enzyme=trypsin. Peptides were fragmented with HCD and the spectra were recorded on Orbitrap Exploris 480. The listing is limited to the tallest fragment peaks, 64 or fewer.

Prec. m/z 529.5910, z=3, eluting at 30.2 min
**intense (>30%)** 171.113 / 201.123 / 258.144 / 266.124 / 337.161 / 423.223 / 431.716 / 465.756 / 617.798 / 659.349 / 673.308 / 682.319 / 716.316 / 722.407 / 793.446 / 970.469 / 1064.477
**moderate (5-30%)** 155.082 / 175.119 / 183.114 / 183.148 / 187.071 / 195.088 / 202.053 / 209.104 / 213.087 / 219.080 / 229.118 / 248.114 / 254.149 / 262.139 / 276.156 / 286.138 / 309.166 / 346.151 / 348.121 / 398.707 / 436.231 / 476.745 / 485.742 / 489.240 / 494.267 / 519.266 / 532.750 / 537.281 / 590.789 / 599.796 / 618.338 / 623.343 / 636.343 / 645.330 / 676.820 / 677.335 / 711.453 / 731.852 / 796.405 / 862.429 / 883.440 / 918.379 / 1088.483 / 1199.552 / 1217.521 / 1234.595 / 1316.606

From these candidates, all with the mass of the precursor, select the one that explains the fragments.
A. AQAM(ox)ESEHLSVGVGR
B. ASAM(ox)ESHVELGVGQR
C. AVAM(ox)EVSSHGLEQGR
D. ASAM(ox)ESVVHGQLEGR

Candidate C: AVAM(ox)EVSSHGLEQGR.

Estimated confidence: 99%
Annotated peaks:
171.113: b2
175.119: y1
398.707: y7^2+
485.742: y9^2+
489.240: y4
590.789: y11-18^2+
599.796: y11^2+
659.349: y6
673.308: y12^2+
796.405: y7
883.440: y8
970.469: y9